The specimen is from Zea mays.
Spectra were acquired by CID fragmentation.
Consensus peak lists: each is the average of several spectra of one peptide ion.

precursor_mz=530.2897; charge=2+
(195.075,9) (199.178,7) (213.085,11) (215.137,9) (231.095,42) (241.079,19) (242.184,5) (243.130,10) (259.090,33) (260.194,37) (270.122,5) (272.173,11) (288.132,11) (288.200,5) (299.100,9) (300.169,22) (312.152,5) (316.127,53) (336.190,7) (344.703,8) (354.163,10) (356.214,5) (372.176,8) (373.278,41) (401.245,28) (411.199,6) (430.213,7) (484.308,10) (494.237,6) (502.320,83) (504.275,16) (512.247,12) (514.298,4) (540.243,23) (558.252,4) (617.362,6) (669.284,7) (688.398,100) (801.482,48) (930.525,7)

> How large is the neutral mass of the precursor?
Mass (neutral) 1058.565 Da, computed as (m/z − 1.00728) × 2.

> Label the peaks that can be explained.
260.194 = y2 | 373.278 = y3 | 502.320 = y4 | 688.398 = y5 | 344.703 = y5²⁺ | 801.482 = y6 | 401.245 = y6²⁺ | 930.525 = y7 | 259.090 = b2 | 372.176 = b3 | 558.252 = b4 | 242.184 = y2-H2O | 484.308 = y4-H2O | 336.190 = y5-NH3²⁺ | 241.079 = b2-H2O | 354.163 = b3-H2O | 540.243 = b4-H2O | 669.284 = b5-H2O | 231.095 = a2 | 215.137 = int(EL-CO) | 243.130 = int(EL) | 272.173 = int(LW-CO) | 288.132 = int(WE-CO) | 300.169 = int(LW) | 316.127 = int(WE) | 356.214 = int(ELL)

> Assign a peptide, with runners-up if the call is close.
#1 EELWELLK (very high, 99%)

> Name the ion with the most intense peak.
For m/z 688.398, the assignment is y5: the last 5 residues (WELLK), charge 1+.

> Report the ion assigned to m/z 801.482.
The signal at m/z 801.482 corresponds to y6, namely the last 6 residues (LWELLK), charge 1+.

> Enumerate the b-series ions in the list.
b2, b3 and b4.

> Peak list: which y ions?
y2, y3, y4, y5, y6 and y7.